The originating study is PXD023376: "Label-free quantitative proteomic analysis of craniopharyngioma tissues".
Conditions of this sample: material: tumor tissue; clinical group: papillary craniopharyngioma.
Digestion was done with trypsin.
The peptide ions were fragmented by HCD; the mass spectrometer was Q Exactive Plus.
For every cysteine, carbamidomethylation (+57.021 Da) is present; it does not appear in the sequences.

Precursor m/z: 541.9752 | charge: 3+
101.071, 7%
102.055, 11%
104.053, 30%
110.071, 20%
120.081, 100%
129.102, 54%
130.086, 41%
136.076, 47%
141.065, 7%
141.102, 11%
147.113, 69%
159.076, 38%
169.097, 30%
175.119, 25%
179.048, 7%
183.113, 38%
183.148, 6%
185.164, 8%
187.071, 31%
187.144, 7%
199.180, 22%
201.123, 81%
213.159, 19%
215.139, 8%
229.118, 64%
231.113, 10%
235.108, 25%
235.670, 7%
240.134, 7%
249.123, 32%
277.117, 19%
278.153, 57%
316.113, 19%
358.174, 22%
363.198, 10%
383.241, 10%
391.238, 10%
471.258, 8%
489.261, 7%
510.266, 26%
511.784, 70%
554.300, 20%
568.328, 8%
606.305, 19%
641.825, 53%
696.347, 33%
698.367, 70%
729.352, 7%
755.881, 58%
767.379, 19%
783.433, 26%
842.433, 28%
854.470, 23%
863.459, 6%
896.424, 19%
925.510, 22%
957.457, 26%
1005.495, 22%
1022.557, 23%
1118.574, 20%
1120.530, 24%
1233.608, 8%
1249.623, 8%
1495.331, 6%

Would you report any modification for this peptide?
None to report.

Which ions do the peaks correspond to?
y1 +K at 147.113, y3 +HV at 383.241, y7 at 783.433, y8 +A at 854.470, y9 +A at 925.510, y10 +P at 1022.557, y10++ at 511.784, y11++ +L at 568.328, b2 +EF at 277.117, y1-H2O at 129.102, y1-NH3 at 130.086, b3-H2O at 358.174, b4-H2O at 471.258, a1 at 102.055, a2 at 249.123, internal PAA at 240.134, Imm-H at 110.071, Imm-F at 120.081

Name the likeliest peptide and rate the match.
EFVLLPAASELAHVK [99%]

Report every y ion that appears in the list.
y1, y3, y7, y8, y9, y10 and y11.